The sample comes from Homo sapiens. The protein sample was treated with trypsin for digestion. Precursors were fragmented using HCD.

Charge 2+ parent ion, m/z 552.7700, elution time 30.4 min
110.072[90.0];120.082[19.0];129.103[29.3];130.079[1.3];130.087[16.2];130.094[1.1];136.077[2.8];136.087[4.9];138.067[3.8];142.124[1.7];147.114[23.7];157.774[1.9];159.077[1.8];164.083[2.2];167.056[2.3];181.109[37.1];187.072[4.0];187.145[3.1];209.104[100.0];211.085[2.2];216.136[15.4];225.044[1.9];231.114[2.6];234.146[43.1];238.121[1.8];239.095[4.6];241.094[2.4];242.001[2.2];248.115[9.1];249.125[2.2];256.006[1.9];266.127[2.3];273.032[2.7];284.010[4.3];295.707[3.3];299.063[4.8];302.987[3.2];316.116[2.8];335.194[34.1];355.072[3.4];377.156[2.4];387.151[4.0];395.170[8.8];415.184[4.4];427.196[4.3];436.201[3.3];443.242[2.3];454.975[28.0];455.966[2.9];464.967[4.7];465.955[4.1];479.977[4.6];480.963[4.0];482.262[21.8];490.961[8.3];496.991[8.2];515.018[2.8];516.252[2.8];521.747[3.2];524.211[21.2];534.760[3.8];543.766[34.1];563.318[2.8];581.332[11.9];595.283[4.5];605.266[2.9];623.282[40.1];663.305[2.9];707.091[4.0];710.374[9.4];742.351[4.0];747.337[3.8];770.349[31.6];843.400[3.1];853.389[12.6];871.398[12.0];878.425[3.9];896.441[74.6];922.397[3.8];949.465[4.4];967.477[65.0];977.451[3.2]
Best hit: HAGEEVFTSK (prob. 0.90)
Formula: C48H73N13O17
Calculated mass: 1103.5247 Da
Matched intensity: 84%
Bond coverage: 9 of 9
Protein's organism: Homo sapiens
Neutral mass: 1103.525 Da
Fragment annotation:
147.114  y1
234.146  y2
335.194  y3
482.262  y4
581.332  y5
710.374  y6
896.441  y8
967.477  y9
209.104  b2
266.127  b3
395.170  b4
524.211  b5
623.282  b6
770.349  b7
871.398  b8
436.201  b8²⁺
129.103  y1-H2O
130.087  y1-NH3
216.136  y2-H2O
563.318  y5-H2O
878.425  y8-H2O
949.465  y9-H2O
248.115  b3-H2O
377.156  b4-H2O
605.266  b6-H2O
853.389  b8-H2O
427.196  b8-H2O²⁺
181.109  a2
595.283  a6
742.351  a7
843.400  a8
543.766  p-H2O²⁺
159.077  internal GE-CO
187.072  internal GE
231.114  internal FT-H2O
249.125  internal FT
316.116  internal GEE
387.151  internal AGEE
415.184  internal GEEV
110.072  imm. H
120.082  imm. F